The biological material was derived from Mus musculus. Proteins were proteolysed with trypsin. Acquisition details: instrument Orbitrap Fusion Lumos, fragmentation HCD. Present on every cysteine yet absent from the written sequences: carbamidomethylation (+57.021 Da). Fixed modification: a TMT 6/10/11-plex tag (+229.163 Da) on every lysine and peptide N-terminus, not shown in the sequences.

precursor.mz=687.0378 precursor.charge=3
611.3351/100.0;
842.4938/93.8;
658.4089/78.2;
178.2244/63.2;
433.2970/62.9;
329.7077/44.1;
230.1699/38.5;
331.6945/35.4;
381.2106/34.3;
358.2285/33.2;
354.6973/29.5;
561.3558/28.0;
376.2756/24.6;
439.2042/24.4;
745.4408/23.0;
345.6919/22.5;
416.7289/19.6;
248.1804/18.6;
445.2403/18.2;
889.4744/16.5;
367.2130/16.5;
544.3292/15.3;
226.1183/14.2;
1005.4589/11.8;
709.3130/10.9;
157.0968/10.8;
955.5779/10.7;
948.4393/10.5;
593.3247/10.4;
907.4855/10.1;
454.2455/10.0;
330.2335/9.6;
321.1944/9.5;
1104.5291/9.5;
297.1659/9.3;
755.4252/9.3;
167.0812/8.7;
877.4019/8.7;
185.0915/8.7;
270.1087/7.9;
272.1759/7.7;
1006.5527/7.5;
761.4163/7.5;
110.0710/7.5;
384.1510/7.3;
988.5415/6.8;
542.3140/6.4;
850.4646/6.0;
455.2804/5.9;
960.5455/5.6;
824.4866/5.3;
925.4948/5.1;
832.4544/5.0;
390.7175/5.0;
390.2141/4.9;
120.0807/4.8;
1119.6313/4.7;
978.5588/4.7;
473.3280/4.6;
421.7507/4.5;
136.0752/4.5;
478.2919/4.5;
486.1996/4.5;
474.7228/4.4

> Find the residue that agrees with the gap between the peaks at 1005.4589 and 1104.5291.
Observed 99.0702, residue mass 99.0684, matched to valine (V).

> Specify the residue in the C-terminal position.
K, that is, lysine.

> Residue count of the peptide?
Peptide length = 17 residues.

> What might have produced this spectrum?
{"GAPSS(+79.97)PAAGVLPSPQGK": "fairly high"}

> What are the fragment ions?
376.2756 (y1+), 433.2970 (y2+), 561.3558 (y3+), 658.4089 (y4+), 329.7077 (y4++), 745.4408 (y5+), 842.4938 (y6+), 421.7507 (y6++), 955.5779 (y7+), 478.2919 (y7++), 358.2285 (b2+), 455.2804 (b3+), 542.3140 (b4+), 709.3130 (b5+), 877.4019 (b7+), 948.4393 (b8+), 1005.4589 (b9+), 1104.5291 (b10+), 544.3292 (y3-NH3+), 321.1944 (y4-NH3++), 824.4866 (y6-H2O+), 611.3351 (b5-H3PO4+), 850.4646 (b8-H3PO4+), 907.4855 (b9-H3PO4+), 1006.5527 (b10-H3PO4+), 1119.6313 (b11-H3PO4+), 330.2335 (a2+), 157.0968 (int. GV), 167.0812 (int. PS-H2O), 185.0915 (int. PS), 226.1183 (int. PQ), 230.1699 (whole tag)